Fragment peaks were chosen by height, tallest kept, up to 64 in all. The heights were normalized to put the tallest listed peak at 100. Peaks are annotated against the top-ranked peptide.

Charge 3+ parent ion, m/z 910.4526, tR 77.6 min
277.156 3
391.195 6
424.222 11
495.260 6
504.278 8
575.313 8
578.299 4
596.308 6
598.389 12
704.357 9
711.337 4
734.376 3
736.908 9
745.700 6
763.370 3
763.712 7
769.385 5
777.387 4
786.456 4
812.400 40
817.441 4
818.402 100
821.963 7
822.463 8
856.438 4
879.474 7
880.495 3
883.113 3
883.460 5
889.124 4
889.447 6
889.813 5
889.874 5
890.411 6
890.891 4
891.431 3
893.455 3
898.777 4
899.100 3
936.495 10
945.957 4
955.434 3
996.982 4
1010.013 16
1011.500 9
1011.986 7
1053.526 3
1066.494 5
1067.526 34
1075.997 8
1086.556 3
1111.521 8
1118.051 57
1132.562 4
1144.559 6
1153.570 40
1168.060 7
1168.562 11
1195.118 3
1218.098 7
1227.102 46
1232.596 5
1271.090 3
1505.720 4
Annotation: 598.389 [y(6)] | 736.908 [y(13)²⁺] | 821.963 [y(15)²⁺] | 879.474 [y(16)²⁺] | 936.495 [y(17)²⁺] | 1010.013 [y(18)²⁺] | 1067.526 [y(19)²⁺] | 1118.051 [y(20)²⁺] | 1153.570 [y(21)²⁺] | 769.385 [y(21)³⁺] | 1227.102 [y(22)²⁺] | 818.402 [y(22)³⁺] | 277.156 [b(2)] | 424.222 [b(3)] | 495.260 [b(4)] | 596.308 [b(5)] | 711.337 [b(6)] | 1066.494 [b(18)²⁺] | 1144.559 [y(21)-H2O²⁺] | 1218.098 [y(22)-H2O²⁺] | 578.299 [b(5)-H2O] | 889.124 [parent-CH4SO³⁺] | 504.278 [int. FVEK] | 822.463 [y(15)²⁺+i]
ID: YIFATDM[+15.9949]NDAVNQFVEKEPGVVVK
Reliability: 90%
Mods: oxidation on M7; Chemical formula: C123H189N29O39S; Monoisotopic mass: 2728.3418 Da; Precursor mass error: -2.1 ppm; Intensity explained: 64%; Backbone bonds with an ion: 10 of 23; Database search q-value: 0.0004; Residues whose order the peaks leave open: Y1-I2, A10-V11, N12-E18, P19-K24

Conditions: Digest: trypsin. Acquisition: CID on LTQ Orbitrap Velos.